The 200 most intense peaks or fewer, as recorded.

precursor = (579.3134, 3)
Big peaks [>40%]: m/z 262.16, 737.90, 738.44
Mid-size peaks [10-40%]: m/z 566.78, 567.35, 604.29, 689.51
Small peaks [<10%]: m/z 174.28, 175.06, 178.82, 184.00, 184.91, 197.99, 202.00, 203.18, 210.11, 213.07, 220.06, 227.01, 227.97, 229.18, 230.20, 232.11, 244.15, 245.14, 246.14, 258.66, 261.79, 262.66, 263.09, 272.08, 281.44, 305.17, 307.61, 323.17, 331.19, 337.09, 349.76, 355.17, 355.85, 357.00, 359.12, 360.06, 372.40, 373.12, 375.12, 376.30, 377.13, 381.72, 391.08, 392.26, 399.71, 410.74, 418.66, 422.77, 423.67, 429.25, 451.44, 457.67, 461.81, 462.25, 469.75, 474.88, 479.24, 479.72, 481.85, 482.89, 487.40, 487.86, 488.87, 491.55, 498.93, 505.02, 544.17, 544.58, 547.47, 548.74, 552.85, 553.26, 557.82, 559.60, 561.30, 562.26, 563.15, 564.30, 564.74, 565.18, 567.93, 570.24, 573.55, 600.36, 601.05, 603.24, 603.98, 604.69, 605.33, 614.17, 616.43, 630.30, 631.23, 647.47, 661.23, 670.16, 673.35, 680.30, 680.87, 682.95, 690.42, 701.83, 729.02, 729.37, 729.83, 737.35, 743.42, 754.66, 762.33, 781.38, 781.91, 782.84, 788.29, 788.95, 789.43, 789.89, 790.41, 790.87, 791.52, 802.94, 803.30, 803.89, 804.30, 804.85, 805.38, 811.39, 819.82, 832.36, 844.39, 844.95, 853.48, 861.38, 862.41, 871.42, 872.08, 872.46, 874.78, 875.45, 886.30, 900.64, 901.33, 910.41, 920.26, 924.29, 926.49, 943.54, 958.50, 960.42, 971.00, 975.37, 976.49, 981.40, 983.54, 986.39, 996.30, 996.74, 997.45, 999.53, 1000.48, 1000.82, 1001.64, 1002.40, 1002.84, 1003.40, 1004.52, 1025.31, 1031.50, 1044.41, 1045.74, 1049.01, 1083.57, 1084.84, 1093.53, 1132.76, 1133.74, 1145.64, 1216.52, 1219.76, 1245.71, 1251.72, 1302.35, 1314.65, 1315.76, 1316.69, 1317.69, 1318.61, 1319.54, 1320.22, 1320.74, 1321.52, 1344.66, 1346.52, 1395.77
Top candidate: [TMTpro]-SPDGTITLNRDSR
Match confidence: 99%
Other possibilities: none close
Modified residues: a TMTpro tag on the N-terminus | Molecular formula: C65[13C]7H123N21[15N]2O26 | Calculated monoisotopic mass: 1734.9185 Da | Mass error: -0.1 ppm | Matched intensity: 42% | Observed mass: 1734.918 Da | Order taken from the database: P2-D3, G4-T5, I6-R10
Identified fragments:
ion	m/z
y2	262.16
b1	392.26
y10-H2O++	557.82
y10++	566.78
prec-H2O+++	573.55
b3	604.29
b10++	680.30
b11-H2O++	729.02
b11++	737.90
b5	762.33
b12++	781.38

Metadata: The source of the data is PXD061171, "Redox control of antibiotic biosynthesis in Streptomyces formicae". The sample analysed here came from Streptomyces formicae. Conditions of this sample: material: whole-cell biomass; medium: SFM agar; time: 5 days growth. Proteins were proteolysed with trypsin. Tandem mass spectra were obtained on Orbitrap Eclipse by means of CID fragmentation. Fragments were measured at unit resolution, so match them within 0.5 m/z.